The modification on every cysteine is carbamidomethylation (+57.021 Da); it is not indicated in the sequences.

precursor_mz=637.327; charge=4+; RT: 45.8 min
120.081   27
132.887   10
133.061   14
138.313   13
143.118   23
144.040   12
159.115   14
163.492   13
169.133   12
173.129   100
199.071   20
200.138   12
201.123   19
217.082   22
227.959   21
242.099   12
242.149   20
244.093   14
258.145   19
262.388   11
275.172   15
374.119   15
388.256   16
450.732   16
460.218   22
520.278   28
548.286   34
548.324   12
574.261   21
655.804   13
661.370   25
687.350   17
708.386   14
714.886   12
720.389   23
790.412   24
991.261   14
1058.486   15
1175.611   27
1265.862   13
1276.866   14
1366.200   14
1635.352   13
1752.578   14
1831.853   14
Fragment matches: 275.17 -> y2 +QK, 388.26 -> y3 +L, 548.29 -> y4 +C, 661.37 -> y5 +L, 790.41 -> y6 +E, 1175.61 -> y10, 201.12 -> b2 +SL, 258.15 -> y2-NH3, 450.73 -> y7-H2O²⁺, 173.13 -> a2, 460.22 -> internal PYAQ, 574.26 -> internal PYAQN, 687.35 -> internal PYAQNI
Potential peptides:
1. SLPYAQNIQDQLSGLQELCLQK [high]
Modified residues: only the fixed ones
Neutral mass: 2545.279 Da
Stretches of unproven order: S1-L2, P3-L12, S13-Q16, Q21-K22

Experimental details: The peptides come from proteins digested with trypsin. Tandem mass spectra were obtained on Q Exactive.